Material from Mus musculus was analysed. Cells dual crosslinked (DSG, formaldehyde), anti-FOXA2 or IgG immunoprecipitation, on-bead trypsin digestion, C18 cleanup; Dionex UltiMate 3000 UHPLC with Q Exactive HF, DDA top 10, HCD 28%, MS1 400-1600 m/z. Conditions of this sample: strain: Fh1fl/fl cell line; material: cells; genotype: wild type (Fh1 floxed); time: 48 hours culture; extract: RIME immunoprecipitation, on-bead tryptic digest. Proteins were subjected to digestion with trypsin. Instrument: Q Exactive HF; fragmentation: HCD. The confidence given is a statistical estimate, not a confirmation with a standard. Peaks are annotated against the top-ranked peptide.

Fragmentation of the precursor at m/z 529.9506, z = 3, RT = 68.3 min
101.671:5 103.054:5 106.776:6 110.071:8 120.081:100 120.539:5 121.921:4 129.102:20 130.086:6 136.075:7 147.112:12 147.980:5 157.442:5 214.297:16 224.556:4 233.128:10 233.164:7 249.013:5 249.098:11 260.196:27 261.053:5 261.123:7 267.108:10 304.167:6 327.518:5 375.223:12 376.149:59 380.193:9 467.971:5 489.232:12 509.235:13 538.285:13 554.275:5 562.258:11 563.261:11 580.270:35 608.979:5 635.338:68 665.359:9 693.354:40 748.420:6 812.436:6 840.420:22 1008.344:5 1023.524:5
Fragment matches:
y1 +K	147.11
y2 +L	260.20
y3 +D	375.22
y4 +Y	538.29
y5 +P	635.34
y6 +L	748.42
b2 +EH	267.11
b3 +L	380.19
b4 +E	509.24
b5 +A	580.27
b6 +L	693.35
b7 +F	840.42
y1-18	129.10
y1-17	130.09
b2-18	249.10
b5-18	562.26
a6	665.36
internal PY-28	233.13
internal PY	261.12
internal PYD	376.15
internal LPYD	489.23
Imm-H	110.07
Imm-F	120.08
Imm-Y	136.08
ID: EHLEALFLPYDLK (very high)
Theoretical neutral mass: 1586.8344 Da
Precursor error: -2.8 ppm
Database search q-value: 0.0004
Organism: Mus musculus
Stretches of unproven order: E1-H2